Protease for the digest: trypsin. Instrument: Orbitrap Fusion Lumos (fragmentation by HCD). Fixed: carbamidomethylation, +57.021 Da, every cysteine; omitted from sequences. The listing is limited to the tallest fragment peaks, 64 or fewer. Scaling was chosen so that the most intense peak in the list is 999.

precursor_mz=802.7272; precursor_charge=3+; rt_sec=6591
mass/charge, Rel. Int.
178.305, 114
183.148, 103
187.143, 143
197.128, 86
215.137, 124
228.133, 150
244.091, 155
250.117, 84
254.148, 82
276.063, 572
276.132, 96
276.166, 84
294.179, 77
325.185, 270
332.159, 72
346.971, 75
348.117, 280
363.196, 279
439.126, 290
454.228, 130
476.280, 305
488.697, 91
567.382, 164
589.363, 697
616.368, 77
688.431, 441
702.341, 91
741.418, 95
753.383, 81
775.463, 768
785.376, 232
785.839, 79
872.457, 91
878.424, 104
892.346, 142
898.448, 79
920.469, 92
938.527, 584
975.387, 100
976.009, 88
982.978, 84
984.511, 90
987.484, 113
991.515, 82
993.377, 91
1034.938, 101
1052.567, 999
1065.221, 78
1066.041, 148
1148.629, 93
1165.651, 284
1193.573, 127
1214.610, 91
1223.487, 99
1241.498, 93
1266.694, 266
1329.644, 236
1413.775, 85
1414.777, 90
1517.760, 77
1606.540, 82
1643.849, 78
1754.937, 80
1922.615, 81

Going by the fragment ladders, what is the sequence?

Neutral mass 2405.160 Da (precursor m/z 802.7272, 3+).

Reading from the C-terminal end, the y series starts at water plus a proton (19.018):
y2 276.166: +257.148 = a gap (could be E + K, or R + T, in either order)
y3 363.196: +87.030 = S
y4 476.280: +113.084 = L/I
y5 589.363: +113.083 = L/I
y6 688.431: +99.068 = V
y7 775.463: +87.032 = S
y8 938.527: +163.064 = Y
y9 1052.567: +114.040 = N
y10 1165.651: +113.084 = L/I
y11 1266.694: +101.043 = T
y12 1413.775: +147.081 = F
y14 1643.849: +230.074 = a gap (could be E + T, in either order)
From the last y ion to the whole peptide (MH+): 762.32 = an unread stretch

The b ladder begins at 1.007 (a proton) and is read from the N-terminus:
b2 276.063: +275.056 = a gap (could be C(+57.02) + D, in either order)
b3 439.126: +163.063 = Y
b? 892.346: +453.220 = an unread stretch
b? 1241.498: +349.152 = a gap (could be W + Y, in either order)

Given the precursor mass, the b ion at 439.126 and the y ion at 1643.849 break bonds that are 324.20 apart: an unread stretch
Given the precursor mass, the b ion at 892.346 and the y ion at 1643.849 break bonds that are 129.02 apart: E
Given the precursor mass, the b ion at 892.346 and the y ion at 1413.775 break bonds that are 101.05 apart: T

These singly charged ions give only part of the sequence: <275.056>Y<324.20>ETFTLNYSVLLS<257.148>. L stands for leucine or isoleucine, which have the same mass.

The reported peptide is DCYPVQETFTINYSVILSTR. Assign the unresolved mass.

Gap 275.056 -> DC[+57.0215] (275.058)
Gap 324.20 -> PVQ (324.180)
Gap 257.148 -> TR (257.149)
The peptide's calculated mass is 2405.157 Da.

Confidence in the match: very strong, 99%
Peak identities: 1052.567: y9+; 775.463: y7+; 589.363: y5+; 938.527: y8+; 276.063: b2+; 688.431: y6+; 476.280: y4+; 439.126: b3+; 1165.651: y10+; 363.196: y3+; 325.185: PVQ internal; 1266.694: y11+; 228.133: VQ internal; 1066.041: y18++; 187.143: TI-CO internal; 892.346: b7+; 454.228: PVQE internal; 215.137: TI internal; 975.387: b8-H2O+; 1223.487: b10-H2O+; 1148.629: y10-NH3+; 1241.498: b10+; 702.341: PVQETF internal; 984.511: y17++; 1414.777: y12+ iso1; 976.009: y17-NH3++; 197.128: PV internal; 1413.775: y12+; 276.166: y2+; 1643.849: y14+